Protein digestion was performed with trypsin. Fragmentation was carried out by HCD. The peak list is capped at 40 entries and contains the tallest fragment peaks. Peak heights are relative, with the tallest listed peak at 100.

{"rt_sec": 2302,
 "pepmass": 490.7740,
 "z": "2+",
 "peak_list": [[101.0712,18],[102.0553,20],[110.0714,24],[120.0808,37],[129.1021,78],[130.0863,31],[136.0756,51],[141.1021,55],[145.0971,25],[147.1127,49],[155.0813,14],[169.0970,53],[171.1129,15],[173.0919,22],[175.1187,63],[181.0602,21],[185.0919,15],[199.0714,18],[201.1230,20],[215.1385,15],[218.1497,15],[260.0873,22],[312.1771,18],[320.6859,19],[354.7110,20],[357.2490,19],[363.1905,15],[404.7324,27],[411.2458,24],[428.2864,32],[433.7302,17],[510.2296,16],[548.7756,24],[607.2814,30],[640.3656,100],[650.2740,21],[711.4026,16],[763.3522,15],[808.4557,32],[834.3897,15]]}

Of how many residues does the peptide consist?
Residue count: 10.

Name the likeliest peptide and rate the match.
ATPAPDAPLK
Probability correct: 99%
Other possibilities: none

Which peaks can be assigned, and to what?
129.10 = y1-H2O; 130.09 = y1-NH3; 145.10 = a2; 147.11 = y1; 155.08 = b2-H2O; 173.09 = b2; 312.18 = y6-NH3²⁺; 320.69 = y6²⁺; 357.25 = y3; 404.73 = y8²⁺; 428.29 = y4; 640.37 = y6; 711.40 = y7; 808.46 = y8

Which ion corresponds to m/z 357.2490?
That peak, m/z 357.2490, is y3: the last 3 residues (PLK), charge 1+.